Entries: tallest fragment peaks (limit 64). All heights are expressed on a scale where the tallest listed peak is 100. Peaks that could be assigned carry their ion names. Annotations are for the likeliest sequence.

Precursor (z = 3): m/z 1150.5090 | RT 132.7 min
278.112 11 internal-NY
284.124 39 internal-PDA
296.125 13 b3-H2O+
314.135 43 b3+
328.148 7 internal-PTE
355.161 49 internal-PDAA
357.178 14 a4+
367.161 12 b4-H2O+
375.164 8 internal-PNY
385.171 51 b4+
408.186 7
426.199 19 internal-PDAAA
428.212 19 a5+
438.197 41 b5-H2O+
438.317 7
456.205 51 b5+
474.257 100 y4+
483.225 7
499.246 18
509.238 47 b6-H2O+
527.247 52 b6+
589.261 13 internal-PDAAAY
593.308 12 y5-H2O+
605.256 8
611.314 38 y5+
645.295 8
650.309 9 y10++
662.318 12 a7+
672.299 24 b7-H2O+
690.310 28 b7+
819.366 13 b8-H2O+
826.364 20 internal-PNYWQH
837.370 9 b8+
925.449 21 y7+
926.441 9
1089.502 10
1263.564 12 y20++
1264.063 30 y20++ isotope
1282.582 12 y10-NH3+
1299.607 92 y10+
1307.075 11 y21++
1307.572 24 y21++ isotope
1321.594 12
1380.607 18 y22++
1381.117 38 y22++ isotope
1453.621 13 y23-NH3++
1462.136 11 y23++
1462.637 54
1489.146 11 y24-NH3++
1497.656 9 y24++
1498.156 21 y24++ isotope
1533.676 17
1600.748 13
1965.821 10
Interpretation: TPDAAAYFSPEQYTATNNWPNYWQHPTEK with a sodium ion in place of a proton (+21.982 Da); the site is not settled
ID confidence: toss-up
Not ruled out: none found
Precursor neutral mass: 3448.505 Da

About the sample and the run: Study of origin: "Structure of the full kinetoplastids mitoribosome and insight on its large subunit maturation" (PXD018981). Species listed for the study: Leishmania tarentolae and Trypanosoma cruzi cruzi. Peptides were produced with trypsin as the protease. Measured on Q Exactive (HCD).